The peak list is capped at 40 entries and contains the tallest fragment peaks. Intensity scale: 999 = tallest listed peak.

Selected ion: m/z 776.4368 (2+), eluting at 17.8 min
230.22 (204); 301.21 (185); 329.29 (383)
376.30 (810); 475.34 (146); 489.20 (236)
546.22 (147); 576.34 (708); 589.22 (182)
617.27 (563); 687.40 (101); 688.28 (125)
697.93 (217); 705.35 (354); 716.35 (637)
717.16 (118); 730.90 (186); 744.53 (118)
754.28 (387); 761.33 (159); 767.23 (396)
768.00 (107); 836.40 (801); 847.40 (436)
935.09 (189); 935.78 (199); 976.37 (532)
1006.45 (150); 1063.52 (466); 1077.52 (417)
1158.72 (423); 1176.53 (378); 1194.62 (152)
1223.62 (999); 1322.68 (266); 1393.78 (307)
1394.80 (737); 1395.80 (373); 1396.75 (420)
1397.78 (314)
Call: [TMT6plex]-VC[Carbamidomethyl]GAVMETVK[TMT6plex] - confident
Mods: a TMT 6/10/11-plex tag on the N-terminus, carbamidomethylation on C2 and a TMT 6/10/11-plex tag on K10
Theoretical neutral mass: 1550.8566 Da
Error: +1.6 ppm
Bonds covered: 9 of 9
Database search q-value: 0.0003
From protein: 5-aminolevulinate synthase, non-specific, mitochondrial (Alas1, Q8VC19)
Residues: 264-273
Protein's organism: Mus musculus
Precursor neutral mass: 1550.859 Da
Labelled peaks:
- 1223.62: y(9)
- 376.30: y(1)
- 836.40: y(5)
- 576.34: y(3)
- 716.35: b(5)
- 617.27: b(4)
- 976.37: b(7)
- 1063.52: y(8)
- 847.40: b(6)
- 1077.52: b(8)
- 767.23: precursor-H2O(2+)
- 329.29: b(1)
- 1176.53: b(9)
- 705.35: y(4)
- 489.20: b(2)
- 301.21: a(1)
- 589.22: a(4)
- 1006.45: y(7)
- 546.22: b(3)
- 475.34: y(2)
- 688.28: y(4)-NH3 or a(5)
- 717.16: b(5) iso1
- 687.40: y(4)-H2O

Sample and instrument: Origin (species): Mus musculus. Recorded for this sample: material: liver; strain: Collaborative Cross inbred strains (mixed); mixed: 10 Collaborative Cross mice of both sexes plus pooled reference channel. The digesting enzyme was trypsin. Which instrument and fragmentation? Orbitrap Fusion Lumos and CID. Fragment tolerance: 0.5 m/z.